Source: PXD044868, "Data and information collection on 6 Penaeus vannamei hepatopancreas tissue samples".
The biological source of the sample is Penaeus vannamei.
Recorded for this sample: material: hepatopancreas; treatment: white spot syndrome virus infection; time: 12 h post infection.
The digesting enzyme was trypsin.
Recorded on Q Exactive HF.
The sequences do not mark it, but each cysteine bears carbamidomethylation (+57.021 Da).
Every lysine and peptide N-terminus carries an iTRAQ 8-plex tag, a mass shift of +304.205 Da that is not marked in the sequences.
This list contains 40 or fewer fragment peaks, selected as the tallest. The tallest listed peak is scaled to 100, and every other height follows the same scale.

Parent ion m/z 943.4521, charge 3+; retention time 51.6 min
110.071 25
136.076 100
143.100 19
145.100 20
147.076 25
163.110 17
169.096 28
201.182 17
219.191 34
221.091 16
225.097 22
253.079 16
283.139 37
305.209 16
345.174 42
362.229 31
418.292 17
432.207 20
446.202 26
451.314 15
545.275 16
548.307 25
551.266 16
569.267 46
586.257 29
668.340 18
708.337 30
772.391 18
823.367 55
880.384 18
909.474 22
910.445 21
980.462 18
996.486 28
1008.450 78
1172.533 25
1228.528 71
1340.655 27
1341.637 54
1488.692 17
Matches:
* GWCN[+0.9840]GQYGLFPANYVQVHSPTQ (secure, 99%)
Modified residues: deamidation on N4; Mass error: +0.5 ppm; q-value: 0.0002; Protein: Putative src substrate cortactin (C7M84_000656, A0A3R7PRV1); Residues: 90-111; Taxon: Penaeus vannamei; Residues whose order the peaks leave open: Y7-G8, P11-Q16, P20-T21
Peaks accounted for:
m/z 110.071: H immonium
m/z 136.076: Y immonium
m/z 147.076: y1
m/z 169.096: internal PA
m/z 221.091: internal YG
m/z 225.097: internal HS
m/z 283.139: internal PAN
m/z 305.209: intact tag
m/z 345.174: y3
m/z 362.229: b1
m/z 432.207: y4
m/z 446.202: internal PANY
m/z 548.307: b2
m/z 551.266: y5-H2O
m/z 569.267: y5
m/z 668.340: y6
m/z 708.337: b3
m/z 823.367: b4
m/z 880.384: b5
m/z 1008.450: b6
m/z 1228.528: b8
m/z 1340.655: y12
m/z 1341.637: b9
m/z 1488.692: b10